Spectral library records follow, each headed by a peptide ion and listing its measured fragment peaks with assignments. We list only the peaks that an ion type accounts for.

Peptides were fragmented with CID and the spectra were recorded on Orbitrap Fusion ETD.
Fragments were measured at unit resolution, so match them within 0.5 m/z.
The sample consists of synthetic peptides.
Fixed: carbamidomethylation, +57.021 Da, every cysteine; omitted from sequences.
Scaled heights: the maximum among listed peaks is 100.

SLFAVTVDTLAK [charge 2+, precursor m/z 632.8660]
mass:348.19; intensity:17; id:b3
mass:391.21; intensity:7; id:a4
mass:401.23; intensity:13; id:b4-H2O
mass:419.25; intensity:25; id:b4
mass:432.28; intensity:11; id:y4
mass:500.26; intensity:21; id:b5-H2O
mass:518.32; intensity:45; id:b5
mass:519.48; intensity:20; id:b5 iso1
mass:530.38; intensity:15; id:y5-NH3
mass:531.40; intensity:7; id:y5-NH3 iso1
mass:532.92; intensity:42; id:y10++
mass:547.30; intensity:52; id:y5
mass:601.37; intensity:14; id:b6-H2O
mass:619.33; intensity:22; id:b6
mass:623.63; intensity:67; id:parent-H2O++
mass:646.46; intensity:33; id:y6
mass:700.49; intensity:18; id:b7-H2O
mass:747.48; intensity:100; id:y7
mass:748.45; intensity:20; id:y7 iso1
mass:815.48; intensity:10; id:b8-H2O
mass:833.47; intensity:8; id:b8
mass:846.49; intensity:42; id:y8
mass:847.60; intensity:14; id:y8 iso1
mass:906.50; intensity:7; id:a9
mass:917.54; intensity:30; id:y9
mass:918.57; intensity:9; id:y9 iso1
mass:1064.57; intensity:33; id:y10
mass:1065.56; intensity:9; id:y10 iso1
mass:1118.59; intensity:9; id:b11
Reliability: confident

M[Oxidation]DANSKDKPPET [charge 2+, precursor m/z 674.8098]
mass:448.23; intensity:5; id:b4
mass:508.44; intensity:35; id:y9++
mass:535.27; intensity:8; id:b5
mass:543.77; intensity:10; id:y10++
mass:571.33; intensity:8; id:y5
mass:663.35; intensity:5; id:b6
mass:665.58; intensity:100; id:parent-H2O++
mass:778.27; intensity:6; id:b7
mass:1015.49; intensity:24; id:y9
mass:1016.48; intensity:14; id:y9 iso1
Reliability: confident

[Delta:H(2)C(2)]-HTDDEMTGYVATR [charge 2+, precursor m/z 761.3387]
mass:265.11; intensity:5; id:b2
mass:347.21; intensity:6; id:y3
mass:380.18; intensity:4; id:b3
mass:446.34; intensity:8; id:y4
mass:495.21; intensity:23; id:b4
mass:496.08; intensity:4; id:b4 iso1
mass:606.29; intensity:4; id:b5-H2O
mass:609.46; intensity:4; id:y5
mass:624.24; intensity:12; id:b5
mass:666.40; intensity:14; id:y6
mass:667.34; intensity:5; id:y6 iso1
mass:737.21; intensity:5; id:b6-H2O
mass:752.26; intensity:100; id:parent-H2O++
mass:767.43; intensity:6; id:y7
mass:838.36; intensity:8; id:b7-H2O
mass:856.28; intensity:4; id:b7
mass:898.45; intensity:21; id:y8
mass:899.52; intensity:4; id:y8 iso1
mass:1027.46; intensity:36; id:y9
mass:1028.54; intensity:8; id:y9 iso1
mass:1076.47; intensity:8; id:b9
mass:1142.53; intensity:13; id:y10
mass:1143.60; intensity:5; id:y10 iso1
mass:1175.46; intensity:8; id:b10
mass:1257.56; intensity:29; id:y11
mass:1258.55; intensity:12; id:y11 iso1
mass:1358.60; intensity:25; id:y12
mass:1359.56; intensity:7; id:y12 iso1
Reliability: fairly confident

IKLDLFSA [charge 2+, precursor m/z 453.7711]
mass:177.07; intensity:22; id:y2
mass:242.19; intensity:22; id:b2
mass:324.17; intensity:25; id:y3
mass:355.23; intensity:13; id:b3
mass:409.39; intensity:44; id:b7++
mass:444.62; intensity:100; id:parent-H2O++
mass:470.22; intensity:14; id:b4
mass:583.38; intensity:26; id:b5
mass:584.39; intensity:10; id:b5 iso1
mass:665.37; intensity:44; id:y6
mass:666.43; intensity:10; id:y6 iso1
mass:730.48; intensity:56; id:b6
mass:731.49; intensity:18; id:b6 iso1
mass:793.48; intensity:8; id:y7
mass:817.46; intensity:20; id:b7
mass:818.48; intensity:7; id:b7 iso1
Reliability: confident